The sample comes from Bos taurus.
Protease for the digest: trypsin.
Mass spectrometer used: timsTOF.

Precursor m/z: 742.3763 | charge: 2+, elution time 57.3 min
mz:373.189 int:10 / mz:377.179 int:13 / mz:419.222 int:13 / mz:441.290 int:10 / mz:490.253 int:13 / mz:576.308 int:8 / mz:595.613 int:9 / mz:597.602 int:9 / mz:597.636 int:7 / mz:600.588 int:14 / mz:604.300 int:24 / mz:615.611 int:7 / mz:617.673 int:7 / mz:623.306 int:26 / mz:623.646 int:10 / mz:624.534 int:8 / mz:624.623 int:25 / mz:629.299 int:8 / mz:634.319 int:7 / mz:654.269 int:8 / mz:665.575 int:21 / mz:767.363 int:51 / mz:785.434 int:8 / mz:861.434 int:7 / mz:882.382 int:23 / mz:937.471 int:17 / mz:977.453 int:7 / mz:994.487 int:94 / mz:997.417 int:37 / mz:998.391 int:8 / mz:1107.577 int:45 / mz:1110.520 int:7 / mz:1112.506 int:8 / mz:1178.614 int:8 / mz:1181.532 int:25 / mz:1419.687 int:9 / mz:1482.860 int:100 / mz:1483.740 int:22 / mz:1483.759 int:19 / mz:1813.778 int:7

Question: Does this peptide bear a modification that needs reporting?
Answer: No, none to report.

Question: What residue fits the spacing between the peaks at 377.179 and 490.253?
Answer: Peak-to-peak difference 113.074; matches leucine or isoleucine (L/I), residue mass 113.084.

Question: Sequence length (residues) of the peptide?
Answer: Its length is 16 residues.

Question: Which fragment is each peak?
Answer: 419.22 y4, 623.31 y6, 767.36 y8, 937.47 y10, 994.49 y11, 1107.58 y12, 1178.61 y13, 377.18 b4, 490.25 b5, 604.30 b7, 861.43 b10, 977.45 y11-NH3, 576.31 a7, 1483.74 p

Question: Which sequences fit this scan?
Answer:
  AAYALGGLGSGFASNK | 99%

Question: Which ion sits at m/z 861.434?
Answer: What appears at m/z 861.434 is b10, namely the first 10 residues (AAYALGGLGS), charge 1+.

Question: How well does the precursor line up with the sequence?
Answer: With a calculated m/z of 742.3806, the error comes to -5.8 ppm.

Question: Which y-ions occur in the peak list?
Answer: y4, y6, y8, y10, y11, y12 and y13.

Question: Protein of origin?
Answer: Multifunctional protein CAD (CAD, A0AAA9SJJ8), residues 562 to 577.